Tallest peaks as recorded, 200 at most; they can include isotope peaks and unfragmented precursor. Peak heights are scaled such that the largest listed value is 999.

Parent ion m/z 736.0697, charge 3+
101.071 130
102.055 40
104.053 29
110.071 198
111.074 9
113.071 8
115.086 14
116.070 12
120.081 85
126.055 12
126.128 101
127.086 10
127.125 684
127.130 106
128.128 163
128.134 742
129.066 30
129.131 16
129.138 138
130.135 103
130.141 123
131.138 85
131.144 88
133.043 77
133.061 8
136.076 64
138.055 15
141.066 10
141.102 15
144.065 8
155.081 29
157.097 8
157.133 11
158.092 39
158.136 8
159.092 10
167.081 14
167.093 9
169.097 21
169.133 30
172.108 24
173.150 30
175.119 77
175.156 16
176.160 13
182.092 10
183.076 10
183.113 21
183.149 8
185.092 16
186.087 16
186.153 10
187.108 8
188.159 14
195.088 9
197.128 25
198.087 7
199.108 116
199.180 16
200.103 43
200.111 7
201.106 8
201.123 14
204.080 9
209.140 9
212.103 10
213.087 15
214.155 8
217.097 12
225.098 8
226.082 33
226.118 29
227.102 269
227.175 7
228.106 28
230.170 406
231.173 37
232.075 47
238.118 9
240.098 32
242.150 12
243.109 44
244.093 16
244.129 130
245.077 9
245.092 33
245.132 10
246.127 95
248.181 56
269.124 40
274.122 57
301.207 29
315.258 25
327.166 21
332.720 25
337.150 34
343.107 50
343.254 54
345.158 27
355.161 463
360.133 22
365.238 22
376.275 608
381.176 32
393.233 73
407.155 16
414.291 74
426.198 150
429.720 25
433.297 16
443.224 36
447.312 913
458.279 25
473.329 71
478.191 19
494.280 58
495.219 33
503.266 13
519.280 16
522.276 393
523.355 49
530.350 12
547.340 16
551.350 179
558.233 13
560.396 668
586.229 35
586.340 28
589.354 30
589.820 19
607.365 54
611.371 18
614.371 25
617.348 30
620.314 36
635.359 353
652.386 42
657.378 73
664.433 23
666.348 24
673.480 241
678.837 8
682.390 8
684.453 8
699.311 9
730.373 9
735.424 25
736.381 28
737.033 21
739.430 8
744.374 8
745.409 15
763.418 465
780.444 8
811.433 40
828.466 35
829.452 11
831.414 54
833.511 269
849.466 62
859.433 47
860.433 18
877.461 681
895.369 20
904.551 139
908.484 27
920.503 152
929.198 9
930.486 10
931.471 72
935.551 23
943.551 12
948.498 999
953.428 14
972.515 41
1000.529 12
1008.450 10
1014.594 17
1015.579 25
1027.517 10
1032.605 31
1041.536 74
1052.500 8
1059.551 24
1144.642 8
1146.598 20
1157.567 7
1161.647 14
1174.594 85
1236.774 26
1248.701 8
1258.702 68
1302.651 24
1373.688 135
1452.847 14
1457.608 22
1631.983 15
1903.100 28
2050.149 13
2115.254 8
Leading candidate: [TMT6plex]-YEIQNAPEQAC[Carbamidomethyl]LLAK[TMT6plex]
ID confidence: 99%
Alternatives: nothing close
Error: +0.2 ppm; Matched intensity: 78%; Backbone bonds with an ion: 14 of 14; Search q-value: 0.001; Protein: 14-3-3 protein eta (YWHAH, Q04917); Location: 184-198; Precursor neutral mass: 2205.187 Da; Peptide ends: one end was not made by the enzyme; Residues whose order the peaks leave open: none
Ion assignments:
Imm-Q	101.07
Imm-E	102.06
tag reporter	126.13
tag reporter	127.13
tag reporter	127.13
tag reporter	128.13
tag reporter	128.13
tag reporter	129.13
tag reporter	129.14
tag reporter	130.14
tag reporter	130.14
tag reporter	131.14
tag reporter	131.14
Imm-C(cam)	133.04
Imm-Y	136.08
internal-AP-CO	141.10
internal-NA-CO	158.09
internal-AP	169.10
internal-QA-CO	172.11
internal-NA	186.09
internal-PE-CO	199.11
internal-LL-CO	199.18
internal-QA	200.10
internal-PE-CO iso1	200.11
internal-QA iso1	201.11
internal-AC[Carbamidomethyl]-CO	204.08
internal-IQ-CO	214.16
internal-PE	227.10
internal-LL	227.18
internal-PE iso1	228.11
intact tag	230.17
intact tag iso1	231.17
internal-AC[Carbamidomethyl]	232.08
internal-IQ	242.15
internal-QN	243.11
internal-C[Carbamidomethyl]L-CO	246.13
internal-C[Carbamidomethyl]L	274.12
internal-PEQ-H2O	337.15
internal-AC[Carbamidomethyl]L	345.16
internal-PEQ	355.16
internal-QAC[Carbamidomethyl]	360.13
a1	365.24
y1	376.28
b1	393.23
internal-APEQ	426.20
y2	447.31
a2	494.28
b2	522.28
y3	560.40
internal-PEQAC[Carbamidomethyl]	586.23
a3	607.37
b3-H2O	617.35
b3	635.36
y4	673.48
internal-PEQAC[Carbamidomethyl]L	699.31
a4	735.42
b4-H2O	745.41
b4	763.42
y5	833.51
a5	849.47
b5	877.46
y6	904.55
a6	920.50
b6-H2O	930.49
b6-NH3	931.47
b6	948.50
y7-NH3	1015.58
y7	1032.61
a8	1146.60
b8-NH3	1157.57
y8	1161.65
b8	1174.59
y9	1258.70
b9	1302.65
b10	1373.69

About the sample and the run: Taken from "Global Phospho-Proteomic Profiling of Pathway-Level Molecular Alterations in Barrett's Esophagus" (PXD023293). The sample was taken from Homo sapiens. Conditions of this sample: material: esophageal biopsy; multiplexed: Barrett's esophagus, paired adjacent normal and non-Barrett's control biopsies. Digestion protease: trypsin. The mass spectrometer used for acquisition was Q Exactive HF-X. The software merged each recognised isotope cluster into one peak at charge 1.